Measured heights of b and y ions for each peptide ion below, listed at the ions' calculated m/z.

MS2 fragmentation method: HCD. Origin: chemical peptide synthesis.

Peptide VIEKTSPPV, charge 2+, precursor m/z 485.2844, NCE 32
-----
* 213.160 26% <b2>
* 215.139 50% <y2>
* 312.192 100% <y3>
* 342.202 3% <b3>
* 378.219 10% <b7++>
* 399.224 8% <y4>
* 435.750 2% <y8++>
* 470.297 1% <b4>
* 500.271 1% <y5>
* 571.345 1% <b5>
* 628.366 11% <y6>
* 658.377 18% <b6>
* 755.430 8% <b7>
* 757.409 46% <y7>
* 870.493 10% <y8>
-----

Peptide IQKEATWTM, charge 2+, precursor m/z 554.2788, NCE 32
-----
* 150.058 86% <y1>
* 242.150 35% <b2>
* 251.106 100% <y2>
* 370.245 3% <b3>
* 429.229 3% <b7++>
* 437.185 3% <y3>
* 499.287 11% <b4>
* 538.233 3% <y4>
* 570.325 12% <b5>
* 671.372 16% <b6>
* 857.452 12% <b7>
* 866.408 50% <y7>
* 958.499 5% <b8>
* 994.466 12% <y8>
-----

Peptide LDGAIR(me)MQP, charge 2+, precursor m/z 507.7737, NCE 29
-----
* 116.071 42% <y1>
* 229.118 32% <b2>
* 286.140 13% <b3>
* 357.177 10% <b4>
* 450.242 3% <b8++>
* 545.286 18% <y4>
* 640.378 8% <b6>
* 658.370 30% <y5>
* 729.408 11% <y6>
* 771.418 11% <b7>
* 786.429 100% <y7>
* 899.477 50% <b8>
* 901.456 70% <y8>
-----

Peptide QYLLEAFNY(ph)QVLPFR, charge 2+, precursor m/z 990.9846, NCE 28
-----
* 175.119 6% <y1>
* 292.129 29% <b2>
* 405.213 58% <b3>
* 419.240 100% <y3>
* 532.324 37% <y4>
* 631.393 11% <y5>
* 759.451 8% <y6>
* 1002.481 19% <y7>
* 1116.524 48% <y8>
* 1263.592 71% <y9>
* 1334.629 88% <y10>
* 1463.672 47% <y11>
* 1576.756 43% <y12>
* 1689.840 20% <y13>
-----

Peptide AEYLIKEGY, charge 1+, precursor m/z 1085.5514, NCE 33
-----
* 182.081 2% <y1>
* 201.087 19% <b2>
* 364.150 100% <b3>
* 368.145 1% <y3>
* 477.234 38% <b4>
* 496.240 32% <y4>
* 590.318 5% <b5>
* 609.324 8% <y5>
* 722.408 1% <y6>
* 847.456 10% <b7>
* 904.477 3% <b8>
-----

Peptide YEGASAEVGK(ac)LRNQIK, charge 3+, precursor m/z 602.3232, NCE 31
-----
* 147.113 8% <y1>
* 260.197 4% <y2>
* 293.113 26% <b2>
* 350.135 12% <b3>
* 421.172 1% <b4>
* 499.809 6% <y8++>
* 502.298 3% <y4>
* 549.343 10% <y9++>
* 613.864 10% <y10++>
* 649.383 15% <y11++>
* 658.399 5% <y5>
* 692.899 30% <y12++>
* 728.418 10% <y13++>
* 756.928 100% <y14++>
* 771.484 7% <y6>
* 821.450 24% <y15++>
* 941.589 2% <y7>
* 998.611 26% <y8>
* 1097.679 10% <y9>
* 1226.722 6% <y10>
* 1297.759 2% <y11>
-----

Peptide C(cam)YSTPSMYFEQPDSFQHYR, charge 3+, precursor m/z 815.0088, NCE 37
-----
* 175.119 33% <y1>
* 324.101 21% <b2>
* 338.182 20% <y2>
* 411.133 15% <b3>
* 475.241 24% <y3>
* 603.300 17% <y4>
* 750.368 20% <y5>
* 837.400 78% <y6>
* 952.427 17% <y7>
* 1049.480 100% <y8>
* 1177.538 30% <y9>
* 1306.581 24% <y10>
* 1453.650 22% <y11>
-----

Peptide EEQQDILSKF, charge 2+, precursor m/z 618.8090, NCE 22
-----
* 166.086 32% <y1>
* 259.092 18% <b2>
* 294.181 51% <y2>
* 381.213 85% <y3>
* 387.151 8% <b3>
* 489.766 40% <y8++>
* 494.297 100% <y4>
* 515.210 6% <b4>
* 536.269 10% <b9++>
* 607.381 21% <y5>
* 630.237 8% <b5>
* 722.408 51% <y6>
* 743.321 19% <b6>
* 850.467 44% <y7>
* 856.405 20% <b7>
* 943.437 17% <b8>
* 978.525 32% <y8>
-----

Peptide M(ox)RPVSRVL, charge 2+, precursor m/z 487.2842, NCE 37
-----
* 132.102 7% <y1>
* 231.170 4% <y2>
* 304.144 3% <b2>
* 335.716 14% <y6++>
* 372.203 9% <b6++>
* 387.271 1% <y3>
* 413.767 8% <y7++>
* 474.303 9% <y4>
* 500.265 3% <b4>
* 573.372 7% <y5>
* 587.297 2% <b5>
* 670.425 100% <y6>
-----

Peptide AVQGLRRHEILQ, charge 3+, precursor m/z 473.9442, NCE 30
-----
* 147.076 12% <y1>
* 171.113 12% <b2>
* 260.160 2% <y2>
* 299.171 1% <b3>
* 391.243 1% <b7++>
* 459.773 4% <b8++>
* 502.287 2% <y4>
* 524.294 66% <b9++>
* 561.331 14% <y9++>
* 580.836 94% <b10++>
* 625.360 63% <y10++>
* 637.378 100% <b11++>
* 674.894 6% <y11++>
-----